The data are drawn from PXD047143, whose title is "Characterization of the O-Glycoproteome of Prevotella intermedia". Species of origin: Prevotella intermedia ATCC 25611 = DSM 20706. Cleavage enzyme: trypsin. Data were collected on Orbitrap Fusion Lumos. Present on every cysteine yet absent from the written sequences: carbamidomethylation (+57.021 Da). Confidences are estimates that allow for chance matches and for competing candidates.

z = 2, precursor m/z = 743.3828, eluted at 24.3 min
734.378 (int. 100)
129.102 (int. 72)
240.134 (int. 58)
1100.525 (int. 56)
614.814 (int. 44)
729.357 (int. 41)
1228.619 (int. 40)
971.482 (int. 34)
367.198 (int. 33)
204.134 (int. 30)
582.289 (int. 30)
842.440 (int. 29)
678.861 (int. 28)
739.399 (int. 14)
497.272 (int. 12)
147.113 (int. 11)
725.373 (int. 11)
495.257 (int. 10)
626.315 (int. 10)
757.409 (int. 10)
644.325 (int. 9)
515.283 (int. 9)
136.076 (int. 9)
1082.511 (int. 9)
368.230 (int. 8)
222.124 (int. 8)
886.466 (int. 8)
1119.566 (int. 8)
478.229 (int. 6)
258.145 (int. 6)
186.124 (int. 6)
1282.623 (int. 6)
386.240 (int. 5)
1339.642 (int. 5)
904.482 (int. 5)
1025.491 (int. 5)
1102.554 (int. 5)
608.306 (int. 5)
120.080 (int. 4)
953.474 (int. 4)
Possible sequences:
1) EKKEEIFSQYGK - 99%
Error: -0.0 ppm | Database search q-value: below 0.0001 | Protein: Small ribosomal subunit protein uS15 (rpsO, A0A0T7ANA3) | Species: Prevotella intermedia | Precursor neutral mass: 1484.751 Da
Peak identities:
734.378 (int. 100) "parent-H2O++"
129.102 (int. 72) "y1-H2O"
240.134 (int. 58) "b2-H2O"
1100.525 (int. 56) "y9"
614.814 (int. 44) "y10++"
729.357 (int. 41) "y6"
1228.619 (int. 40) "y10"
971.482 (int. 34) "y8"
367.198 (int. 33) "y3"
204.134 (int. 30) "y2"
582.289 (int. 30) "y5"
842.440 (int. 29) "y7"
678.861 (int. 28) "y11++"
739.399 (int. 14) "b6-H2O"
497.272 (int. 12) "b4-H2O"
147.113 (int. 11) "y1"
725.373 (int. 11) "unassigned"
495.257 (int. 10) "y4"
626.315 (int. 10) "b5-H2O"
757.409 (int. 10) "b6"
644.325 (int. 9) "b5"
515.283 (int. 9) "b4"
136.076 (int. 9) "Imm-Y"
1082.511 (int. 9) "y9-H2O"
368.230 (int. 8) "b3-H2O"
222.124 (int. 8) "unassigned"
886.466 (int. 8) "b7-H2O"
1119.566 (int. 8) "b9"
478.229 (int. 6) "y4-NH3"
258.145 (int. 6) "b2"
186.124 (int. 6) "y2-H2O"
1282.623 (int. 6) "b10"
386.240 (int. 5) "b3"
1339.642 (int. 5) "b11"
904.482 (int. 5) "b7"
1025.491 (int. 5) "unassigned"
1102.554 (int. 5) "unassigned"
608.306 (int. 5) "unassigned"
120.080 (int. 4) "Imm-F"
953.474 (int. 4) "y8-H2O"